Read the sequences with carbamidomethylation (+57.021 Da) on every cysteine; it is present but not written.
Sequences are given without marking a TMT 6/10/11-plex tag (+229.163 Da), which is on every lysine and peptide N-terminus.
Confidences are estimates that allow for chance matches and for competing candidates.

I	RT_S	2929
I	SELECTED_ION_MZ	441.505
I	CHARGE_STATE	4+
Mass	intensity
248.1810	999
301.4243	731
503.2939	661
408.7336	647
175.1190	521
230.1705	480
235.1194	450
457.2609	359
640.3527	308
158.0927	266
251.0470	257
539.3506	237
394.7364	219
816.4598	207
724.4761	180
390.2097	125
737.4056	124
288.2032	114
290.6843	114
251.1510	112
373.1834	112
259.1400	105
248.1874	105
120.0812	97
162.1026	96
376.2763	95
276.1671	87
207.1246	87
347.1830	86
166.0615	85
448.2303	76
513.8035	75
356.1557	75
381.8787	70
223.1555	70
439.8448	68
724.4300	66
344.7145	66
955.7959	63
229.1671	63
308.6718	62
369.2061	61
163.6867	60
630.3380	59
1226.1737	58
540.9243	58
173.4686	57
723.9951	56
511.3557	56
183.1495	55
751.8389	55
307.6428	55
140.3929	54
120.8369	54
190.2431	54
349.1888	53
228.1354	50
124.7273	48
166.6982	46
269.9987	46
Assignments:
175.1190 → y1+ +R
276.1671 → y2+ +T
390.2097 → y3+ +N
503.2939 → y4+ +L
640.3527 → y5+ +H
737.4056 → y6+ +P
369.2061 → y6++
816.4598 → b5+
408.7336 → b5++
457.2609 → b6++ +P
513.8035 → b7++ +L
158.0927 → y1-NH3+
259.1400 → y2-NH3+
373.1834 → y3-NH3+
539.3506 → b3-NH3+
230.1705 → intact tag
Ranked matches:
* RGIMEPLPHLNTR, 99%
Elemental formula: C74[13C]4H132N23[15N]O20S
Share of listed intensity explained: 44%
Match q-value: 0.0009
Protein: Transcription factor HIVEP2 (Hivep2, Q3UHF7)
Position in protein: 453-465
Organism: Mus musculus
Residues the ladder does not order: R1-E5

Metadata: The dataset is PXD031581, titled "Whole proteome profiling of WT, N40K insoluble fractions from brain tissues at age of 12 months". Sample organism: Mus musculus. Sample details: run type: fraction series; material: hippocampus; time: 12 months of age; extract: RIPA-insoluble fraction (8 M urea, 2% SDS); tmt mix: wild type and N40K transgenic; fraction: 15. Digested with trypsin. Peptides were fragmented with HCD and the spectra were recorded on Q Exactive HF.